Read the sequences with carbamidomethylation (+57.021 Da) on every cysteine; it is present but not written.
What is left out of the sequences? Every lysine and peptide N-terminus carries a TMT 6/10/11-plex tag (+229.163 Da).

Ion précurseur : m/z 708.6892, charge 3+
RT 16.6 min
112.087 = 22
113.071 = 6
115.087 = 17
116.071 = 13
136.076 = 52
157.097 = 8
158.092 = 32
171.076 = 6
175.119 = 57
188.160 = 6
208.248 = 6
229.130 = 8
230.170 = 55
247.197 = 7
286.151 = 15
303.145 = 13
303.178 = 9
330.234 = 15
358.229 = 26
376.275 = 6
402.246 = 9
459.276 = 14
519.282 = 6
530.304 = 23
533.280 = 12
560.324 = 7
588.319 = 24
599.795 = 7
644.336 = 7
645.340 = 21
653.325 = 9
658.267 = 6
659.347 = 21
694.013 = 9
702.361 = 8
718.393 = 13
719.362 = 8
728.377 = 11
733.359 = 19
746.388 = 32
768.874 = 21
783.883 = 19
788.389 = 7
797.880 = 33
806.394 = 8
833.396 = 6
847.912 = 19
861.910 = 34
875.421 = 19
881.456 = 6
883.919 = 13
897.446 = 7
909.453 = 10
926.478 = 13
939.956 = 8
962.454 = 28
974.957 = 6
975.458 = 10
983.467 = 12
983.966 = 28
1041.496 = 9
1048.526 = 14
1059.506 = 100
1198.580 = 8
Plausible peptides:
1. QTEGTYRPSSEEQVGAR (prob. 0.99)
Elemental formula: C85[13C]4H143N26[15N]O33
Monoisotopic mass: 2123.0446 Da
Intensity explained: 77%
Cleavages seen: 16 of 16
Protein match: Protein crumbs homolog 3 (CRB3, Q9BUF7)
Residues: 88-104
Taxon: Homo sapiens
Residues whose order the peaks leave open: none
Peak assignments:
- imm. R-NH3, 112.087
- imm. Y, 136.076
- int. VG, 157.097
- y1-NH3+, 158.092
- y1+, 175.119
- y2-NH3+, 229.130
- tag ion, 230.170
- y3-NH3+, 286.151
- y3+, 303.178
- a1+, 330.234
- b1+, 358.229
- y4+, 402.246
- b2+, 459.276
- y5+, 530.304
- b7++, 533.280
- a3+, 560.324
- b3+, 588.319
- y11-NH3++, 599.795
- b4+, 645.340
- int. PSSEEQ, 658.267
- y6+, 659.347
- a5+, 718.393
- b5-H2O+, 728.377
- b11++, 733.359
- b5+, 746.388
- y14++, 768.874
- y7+, 788.389
- b12++, 797.880
- y15++, 833.396
- b13++, 861.910
- y8+, 875.421
- a6+, 881.456
- y16++, 883.919
- b6+, 909.453
- b15++, 939.956
- y9+, 962.454
- y10-H2O+, 1041.496
- b7-NH3+, 1048.526
- y10+, 1059.506
- y11-NH3+, 1198.580

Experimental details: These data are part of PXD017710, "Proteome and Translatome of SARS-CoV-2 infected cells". The specimen is from Homo sapiens. Recorded for this sample: run type: fraction series; material: cells; fraction: 1. The peptides result from digestion with trypsin. MS instrument: Q Exactive HF | fragmentation: HCD.